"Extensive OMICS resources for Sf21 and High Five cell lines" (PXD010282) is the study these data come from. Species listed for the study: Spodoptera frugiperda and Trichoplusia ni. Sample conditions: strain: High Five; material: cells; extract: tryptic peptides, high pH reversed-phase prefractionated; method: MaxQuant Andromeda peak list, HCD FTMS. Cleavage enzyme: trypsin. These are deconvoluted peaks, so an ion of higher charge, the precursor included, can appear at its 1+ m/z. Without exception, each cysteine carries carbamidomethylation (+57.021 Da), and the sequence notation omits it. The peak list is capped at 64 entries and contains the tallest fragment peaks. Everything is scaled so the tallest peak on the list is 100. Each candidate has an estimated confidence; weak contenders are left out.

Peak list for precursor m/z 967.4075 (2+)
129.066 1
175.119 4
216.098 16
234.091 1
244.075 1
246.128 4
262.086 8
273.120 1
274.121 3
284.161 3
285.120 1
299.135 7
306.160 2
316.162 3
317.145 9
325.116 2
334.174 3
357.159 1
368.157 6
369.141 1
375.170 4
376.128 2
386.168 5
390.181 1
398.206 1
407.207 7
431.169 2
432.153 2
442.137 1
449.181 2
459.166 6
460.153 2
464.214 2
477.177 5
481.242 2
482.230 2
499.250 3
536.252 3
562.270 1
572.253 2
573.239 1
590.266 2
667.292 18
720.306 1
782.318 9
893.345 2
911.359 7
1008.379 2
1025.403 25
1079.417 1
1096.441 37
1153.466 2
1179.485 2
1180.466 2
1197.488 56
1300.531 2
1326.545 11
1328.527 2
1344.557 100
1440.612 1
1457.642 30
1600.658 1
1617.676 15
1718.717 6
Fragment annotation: [(175.119, "y1"), (216.098, "b2"), (234.091, "int. TC-CO"), (244.075, "int. TC-H2O"), (246.128, "int. CI-CO"), (262.086, "int. TC"), (274.121, "int. CI"), (299.135, "b3-H2O"), (306.160, "y2"), (317.145, "b3"), (357.159, "int. TCI-H2O"), (375.170, "int. TCI"), (376.128, "int. NTC"), (390.181, "y3-NH3"), (407.207, "y3"), (449.181, "a4"), (459.166, "b4-H2O"), (460.153, "b4-NH3"), (477.177, "b4"), (536.252, "y4"), (562.270, "a5"), (572.253, "b5-H2O"), (573.239, "b5-NH3"), (590.266, "b5"), (667.292, "y5"), (720.306, "b6-NH3"), (782.318, "y6"), (893.345, "y7-H2O"), (911.359, "y7"), (1008.379, "y8-NH3"), (1025.403, "y8"), (1079.417, "y9-NH3"), (1096.441, "y9"), (1179.485, "y10-H2O"), (1180.466, "y10-NH3"), (1197.488, "y10"), (1326.545, "y11-H2O"), (1344.557, "y11"), (1440.612, "y12-NH3"), (1457.642, "y12"), (1600.658, "y13-NH3"), (1617.676, "y13"), (1718.717, "y14")]
Leading candidate: TNTCIFTANEDMETMR (confident)
Modifications: only the fixed ones | Elemental formula: C77H124N22O30S3 | Mass error: -0.6 ppm | Explained intensity: 90% | Protein: Protein krasavietz (LOC113501687, A0A7E5WDD5) | Neutral mass: 1932.800 Da | Residues the ladder does not order: T1-N2